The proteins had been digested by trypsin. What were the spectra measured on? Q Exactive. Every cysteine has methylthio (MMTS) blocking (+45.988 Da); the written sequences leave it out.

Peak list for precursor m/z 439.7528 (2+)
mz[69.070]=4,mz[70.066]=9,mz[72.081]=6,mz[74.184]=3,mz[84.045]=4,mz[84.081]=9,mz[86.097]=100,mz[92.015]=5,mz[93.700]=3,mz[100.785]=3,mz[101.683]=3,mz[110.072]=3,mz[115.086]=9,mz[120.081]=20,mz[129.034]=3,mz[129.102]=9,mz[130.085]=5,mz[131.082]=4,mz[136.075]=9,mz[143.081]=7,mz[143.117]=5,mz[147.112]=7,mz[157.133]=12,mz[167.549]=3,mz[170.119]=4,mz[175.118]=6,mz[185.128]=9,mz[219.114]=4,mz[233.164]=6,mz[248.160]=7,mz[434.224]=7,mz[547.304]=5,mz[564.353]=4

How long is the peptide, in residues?
The peptide has 8 residues.

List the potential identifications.
IAFIGETK
Confidence in the match: 98%

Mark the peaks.
84.045 Imm-E-H2O
84.081 Imm-K-NH3
86.097 Imm-L/I
120.081 Imm-F
129.102 y_1-H2O
130.085 y_1-NH3
147.112 y_1
157.133 a_2
185.128 b_2
219.114 internal AF
248.160 y_2
434.224 y_4
547.304 y_5

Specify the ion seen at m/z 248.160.
Peak m/z 248.160 -> y_2: the last 2 residues (TK), charge 1+.

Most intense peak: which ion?
The annotation at m/z 86.097 is Imm-L/I, which stands for the immonium ion of leucine or isoleucine.